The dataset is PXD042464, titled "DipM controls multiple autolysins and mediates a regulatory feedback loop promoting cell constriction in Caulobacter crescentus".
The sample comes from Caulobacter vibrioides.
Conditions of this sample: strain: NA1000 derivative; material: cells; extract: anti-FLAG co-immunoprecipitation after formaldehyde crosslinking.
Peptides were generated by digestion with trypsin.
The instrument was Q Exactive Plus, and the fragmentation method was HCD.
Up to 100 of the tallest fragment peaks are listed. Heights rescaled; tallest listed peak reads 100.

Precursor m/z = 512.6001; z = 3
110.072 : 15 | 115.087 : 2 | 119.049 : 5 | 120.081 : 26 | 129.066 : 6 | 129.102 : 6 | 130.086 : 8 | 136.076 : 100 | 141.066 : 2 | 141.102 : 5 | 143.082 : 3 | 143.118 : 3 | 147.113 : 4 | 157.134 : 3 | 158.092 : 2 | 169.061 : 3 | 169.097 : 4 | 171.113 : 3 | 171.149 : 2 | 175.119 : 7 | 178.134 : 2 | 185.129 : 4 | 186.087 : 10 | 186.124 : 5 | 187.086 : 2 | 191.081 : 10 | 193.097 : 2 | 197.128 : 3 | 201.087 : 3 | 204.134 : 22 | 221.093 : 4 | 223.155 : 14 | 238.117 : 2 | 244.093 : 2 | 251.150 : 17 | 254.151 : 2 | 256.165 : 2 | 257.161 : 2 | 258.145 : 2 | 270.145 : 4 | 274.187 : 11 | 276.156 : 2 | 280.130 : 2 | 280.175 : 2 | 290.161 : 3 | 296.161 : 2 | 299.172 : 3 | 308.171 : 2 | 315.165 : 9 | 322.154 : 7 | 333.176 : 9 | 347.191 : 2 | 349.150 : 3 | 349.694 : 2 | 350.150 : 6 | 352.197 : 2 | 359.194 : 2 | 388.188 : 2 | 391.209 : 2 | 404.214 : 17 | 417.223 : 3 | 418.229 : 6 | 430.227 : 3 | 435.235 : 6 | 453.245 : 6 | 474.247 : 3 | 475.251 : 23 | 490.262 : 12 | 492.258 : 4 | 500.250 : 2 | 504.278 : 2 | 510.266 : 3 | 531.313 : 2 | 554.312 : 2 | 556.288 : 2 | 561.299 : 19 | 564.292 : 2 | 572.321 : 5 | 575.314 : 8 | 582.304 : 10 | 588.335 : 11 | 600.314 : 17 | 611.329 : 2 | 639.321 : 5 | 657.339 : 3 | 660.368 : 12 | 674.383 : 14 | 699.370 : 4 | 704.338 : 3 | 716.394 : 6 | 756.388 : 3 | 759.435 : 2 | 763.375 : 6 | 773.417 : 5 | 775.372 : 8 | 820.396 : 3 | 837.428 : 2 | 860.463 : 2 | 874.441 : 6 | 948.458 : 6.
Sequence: HITTFYGQLAAE[Carbamidomethyl]K
Match probability: 75%
Identified fragments: 110.072 = Imm-H, 115.087 = int AA-CO, 120.081 = Imm-F, 129.102 = y1-H2O, 130.086 = y1-NH3, 136.076 = Imm-Y, 143.082 = int AA, 147.113 = y1, 157.134 = int LA-CO, 158.092 = int GQ-CO, 185.129 = int LA, 186.087 = int GQ, 193.097 = int YG-CO, 221.093 = int YG, 223.155 = a2, 251.150 = b2, 256.165 = int LAA, 299.172 = int GQL, 315.165 = y2-H2O, 333.176 = y2, 349.150 = int YGQ, 349.694 = y6-H2O^2, 352.197 = b3, 404.214 = y3, 435.235 = b4-H2O, 453.245 = b4, 475.251 = y4, 572.321 = a5, 582.304 = b5-H2O, 588.335 = y5, 600.314 = b5, 699.370 = y6-NH3, 716.394 = y6, 756.388 = y7-NH3, 763.375 = b6, 773.417 = y7, 820.396 = b7, 948.458 = b8